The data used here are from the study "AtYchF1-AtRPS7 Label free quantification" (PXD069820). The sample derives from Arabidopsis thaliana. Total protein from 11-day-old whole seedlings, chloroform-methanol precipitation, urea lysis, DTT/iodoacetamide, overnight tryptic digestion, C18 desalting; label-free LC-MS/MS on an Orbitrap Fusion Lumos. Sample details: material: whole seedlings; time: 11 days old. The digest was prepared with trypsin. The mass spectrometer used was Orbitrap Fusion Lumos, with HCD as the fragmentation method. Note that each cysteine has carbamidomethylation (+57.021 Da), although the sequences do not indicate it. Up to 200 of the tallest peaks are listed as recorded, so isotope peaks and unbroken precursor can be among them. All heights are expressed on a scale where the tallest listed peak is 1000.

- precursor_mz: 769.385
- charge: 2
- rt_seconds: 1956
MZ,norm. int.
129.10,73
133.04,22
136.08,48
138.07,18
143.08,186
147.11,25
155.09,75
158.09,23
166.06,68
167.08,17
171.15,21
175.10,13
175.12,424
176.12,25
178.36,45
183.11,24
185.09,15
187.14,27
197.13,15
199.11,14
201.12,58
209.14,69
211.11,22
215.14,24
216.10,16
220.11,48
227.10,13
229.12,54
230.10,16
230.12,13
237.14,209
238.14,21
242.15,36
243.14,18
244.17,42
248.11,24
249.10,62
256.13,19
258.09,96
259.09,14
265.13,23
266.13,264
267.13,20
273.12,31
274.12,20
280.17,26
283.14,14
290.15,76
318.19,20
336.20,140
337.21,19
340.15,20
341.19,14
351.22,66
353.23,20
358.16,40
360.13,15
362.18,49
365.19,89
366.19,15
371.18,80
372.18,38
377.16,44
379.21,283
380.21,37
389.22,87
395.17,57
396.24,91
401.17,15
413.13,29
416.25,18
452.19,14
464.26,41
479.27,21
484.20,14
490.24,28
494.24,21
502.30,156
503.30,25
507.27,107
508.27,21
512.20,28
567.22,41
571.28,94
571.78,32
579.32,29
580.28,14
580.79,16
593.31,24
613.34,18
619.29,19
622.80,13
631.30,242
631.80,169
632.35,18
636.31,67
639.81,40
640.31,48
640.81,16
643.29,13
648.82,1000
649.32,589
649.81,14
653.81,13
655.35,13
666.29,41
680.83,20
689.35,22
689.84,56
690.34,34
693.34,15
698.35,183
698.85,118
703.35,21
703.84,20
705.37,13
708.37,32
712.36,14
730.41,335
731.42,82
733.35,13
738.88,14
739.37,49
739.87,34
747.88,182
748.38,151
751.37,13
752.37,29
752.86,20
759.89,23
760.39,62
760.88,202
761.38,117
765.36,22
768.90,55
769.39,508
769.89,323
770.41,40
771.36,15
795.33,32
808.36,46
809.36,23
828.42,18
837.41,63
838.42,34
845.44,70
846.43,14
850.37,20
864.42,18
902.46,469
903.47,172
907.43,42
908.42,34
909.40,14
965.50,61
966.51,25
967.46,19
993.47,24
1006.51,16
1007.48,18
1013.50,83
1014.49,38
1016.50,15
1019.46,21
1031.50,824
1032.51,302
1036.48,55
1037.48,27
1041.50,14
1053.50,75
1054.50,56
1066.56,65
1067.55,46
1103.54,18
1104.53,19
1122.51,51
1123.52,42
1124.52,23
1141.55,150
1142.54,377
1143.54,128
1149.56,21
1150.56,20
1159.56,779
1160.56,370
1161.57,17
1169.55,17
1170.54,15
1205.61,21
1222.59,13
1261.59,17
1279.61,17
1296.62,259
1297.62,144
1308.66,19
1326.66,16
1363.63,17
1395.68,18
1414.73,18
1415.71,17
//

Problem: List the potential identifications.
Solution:
1. (+43.01)-VVHQEGDVEIVDR - very likely

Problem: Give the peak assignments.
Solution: 175.12 [y1], 290.15 [y2], 389.22 [y3], 502.30 [y4], 730.41 [y6], 845.44 [y7], 902.46 [y8], 1031.50 [y9], 1159.56 [y10], 1296.62 [y11], 648.82 [y11²⁺], 1395.68 [y12], 698.35 [y12²⁺], 143.08 [b1], 242.15 [b2], 379.21 [b3], 507.27 [b4], 636.31 [b5], 693.34 [b6], 808.36 [b7], 907.43 [b8], 1036.48 [b9], 1149.56 [b10], 158.09 [y1-NH3], 273.12 [y2-NH3], 372.18 [y3-NH3], 613.34 [y5-H2O], 828.42 [y7-NH3], 1013.50 [y9-H2O], 1141.55 [y10-H2O], 1142.54 [y10-NH3], 571.28 [y10-H2O²⁺], 639.81 [y11-H2O²⁺], 640.31 [y11-NH3²⁺], 689.35 [y12-H2O²⁺], 689.84 [y12-NH3²⁺], 490.24 [b4-NH3], 619.29 [b5-NH3], 351.22 [a3], 479.27 [a4], 760.39 [precursor-H2O²⁺], 760.88 [precursor-NH3²⁺], 769.39 [precursor²⁺], 201.12 [int. VE-CO], 209.14 [int. VH-CO], 211.11 [int. VE-H2O], 215.14 [int. EI-CO], 229.12 [int. VE], 237.14 [int. VH], 243.14 [int. EI], 266.13 [int. HQ], 365.19 [int. VHQ], 377.16 [int. HQE-H2O], 395.17 [int. HQE], 401.17 [int. EGDV], 452.19 [int. HQEG], 494.24 [int. VHQE], 176.12 [y1 13C], 238.14 [int. VH 13C], 267.13 [int. HQ 13C], 380.21 [b3 13C], 503.30 [y4 13C], 508.27 [b4 13C], 571.78 [y10-H2O²⁺ 13C], 640.81 [y11-NH3²⁺ 13C], 649.32 [y11²⁺ 13C], 649.81 [y11²⁺ 13C2], 690.34 [y12-NH3²⁺ 13C], 698.85 [y12²⁺ 13C], 731.42 [y6 13C], 761.38 [precursor-NH3²⁺ 13C], 769.89 [precursor²⁺ 13C], 809.36 [b7 13C], 903.47 [y8 13C], 1014.49 [y9-H2O 13C], 1032.51 [y9 13C], 1037.48 [b9 13C], 1143.54 [y10-NH3 13C], 1150.56 [b10 13C], 1160.56 [y10 13C], 1161.57 [y10 13C2], 1297.62 [y11 13C]

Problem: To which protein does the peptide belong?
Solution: (thale cress) hypothetical protein (AT9943_LOCUS9383, A0A7G2EKA0), residues 14 to 26; the same sequence is also encoded elsewhere (other genes: 2).

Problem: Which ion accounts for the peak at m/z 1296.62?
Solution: Peak m/z 1296.62 -> y11: the last 11 residues (HQEGDVEIVDR), charge 1+.

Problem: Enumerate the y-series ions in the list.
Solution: y1, y2, y3, y4, y6, y7, y8, y9, y10, y11 and y12.